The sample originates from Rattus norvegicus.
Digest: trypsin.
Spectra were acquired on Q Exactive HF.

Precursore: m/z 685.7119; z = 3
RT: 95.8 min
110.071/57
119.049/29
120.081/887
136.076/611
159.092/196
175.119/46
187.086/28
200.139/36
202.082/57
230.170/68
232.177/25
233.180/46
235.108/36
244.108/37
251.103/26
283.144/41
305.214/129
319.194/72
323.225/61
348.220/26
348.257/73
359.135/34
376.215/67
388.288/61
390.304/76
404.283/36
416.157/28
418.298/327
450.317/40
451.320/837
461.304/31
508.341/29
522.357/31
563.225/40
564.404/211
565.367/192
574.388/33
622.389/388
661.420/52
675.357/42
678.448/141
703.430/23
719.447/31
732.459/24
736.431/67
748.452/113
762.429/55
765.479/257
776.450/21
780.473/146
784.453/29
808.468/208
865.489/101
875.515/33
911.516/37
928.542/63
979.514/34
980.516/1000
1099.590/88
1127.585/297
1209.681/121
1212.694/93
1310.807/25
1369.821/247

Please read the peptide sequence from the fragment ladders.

Precursor at m/z 685.7119 and 3+, hence neutral mass 2054.114 Da.

For the y series, read from the C-terminus and start from water plus a proton (19.018):
y1 451.320: +432.302 = K(+304.21)
y2 564.404: +113.084 = L/I
y3 678.448: +114.044 = N
y4 765.479: +87.031 = S
y5 928.542: +163.063 = Y
Between the last y ion and the whole peptide (MH+): 1126.58 = an open gap

Start at 1.007 (a proton) and follow the b series from the N-terminus:
b1 418.298: +417.291 = L/I with the terminal +304.21
b2 565.367: +147.069 = F
b3 622.389: +57.022 = G
b4 808.468: +186.079 = W
b5 865.489: +57.021 = G
b6 980.516: +115.027 = D
b7 1127.585: +147.069 = F

The peptide matched here is [TMTpro]-IFGWGDFYSNIK[TMTpro]; its mass is calculated as 2054.112 Da. Note that the steps do not separate L from I.

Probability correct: 99%
What each peak is: 980.516: b6; 120.081: imm(F); 451.320: y1; 136.076: imm(Y); 622.389: b3; 418.298: b1; 1127.585: b7; 765.479: y4; 564.404: y2; 808.468: b4; 159.092: imm(W); 565.367: b2; 780.473: a4; 678.448: y3; 305.214: cleaved tag; 748.452: y4-NH3; 865.489: b5; 1099.590: a7; 390.304: a1; 928.542: y5; 202.082: SN internal; 661.420: y3-NH3; 244.108: GW internal; 911.516: y5-NH3; 359.135: WGD internal; 416.157: GWGD internal; 251.103: YS internal